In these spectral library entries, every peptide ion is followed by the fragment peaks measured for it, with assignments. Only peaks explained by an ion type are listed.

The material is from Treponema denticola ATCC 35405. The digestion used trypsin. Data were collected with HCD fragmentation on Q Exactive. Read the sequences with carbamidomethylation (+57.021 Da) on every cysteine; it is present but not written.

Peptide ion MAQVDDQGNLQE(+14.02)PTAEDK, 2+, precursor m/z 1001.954
129.102 [86] <y1-H2O>
130.086 [50] <y1-NH3>
147.113 [91] <y1>
175.090 [167] <a2>
181.097 [36] <internal PT-H2O>
199.108 [55] <internal PT>
200.103 [145] <internal AQ>
200.140 [92] <internal QV-CO>
203.085 [180] <b2>
228.134 [54] <internal QV>
231.061 [41] <internal DD>
244.093 [35] <internal DQ>
244.130 [40] <y2-H2O>
252.134 [49] <internal PTA-H2O>
262.140 [204] <y2>
270.145 [44] <internal PTA>
299.171 [33] <internal AQV>
303.148 [41] <a3>
331.144 [526] <b3>
343.162 [38] <internal QVD>
359.118 [47] <internal DDQ>
373.172 [140] <y3-H2O>
391.182 [88] <y3>
399.188 [127] <internal PTAE>
402.217 [36] <a4>
413.217 [39] <internal QGNL>
430.212 [49] <b4>
458.189 [47] <internal QVDD>
462.220 [177] <y4>
514.214 [194] <internal PTAED>
545.253 [42] <y5-H2O>
563.270 [83] <y5>
642.314 [125] <y6-H2O>
660.321 [999] <y6>
785.367 [87] <y7-H2O>
803.378 [185] <y7>
913.427 [34] <y8-H2O>
914.406 [108] <y8-NH3>
931.440 [52] <y8>
1044.520 [69] <y9>
1215.585 [97] <y11>
1326.621 [40] <y12-NH3>
1458.665 [35] <y13>
1573.699 [63] <y14>
Estimated probability: 90%

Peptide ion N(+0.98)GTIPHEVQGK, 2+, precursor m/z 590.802
129.102 [868] <y1-H2O>
130.086 [354] <y1-NH3>
147.113 [728] <y1>
173.056 [167] <b2>
186.124 [104] <y2-H2O>
204.134 [322] <y2>
246.109 [317] <a3>
256.093 [774] <b3-H2O>
274.104 [999] <b3>
285.156 [139] <internal VQG>
314.182 [111] <y3-H2O>
315.166 [221] <y3-NH3>
332.194 [174] <y3>
348.166 [97] <internal HEV-H2O>
349.185 [380] <y6²⁺>
364.162 [482] <internal PHE>
366.177 [97] <internal HEV>
397.712 [389] <y7²⁺>
431.262 [324] <y4>
463.230 [315] <internal PHEV>
560.305 [358] <y5>
697.363 [303] <y6>
794.416 [943] <y7>
Estimated probability: 98%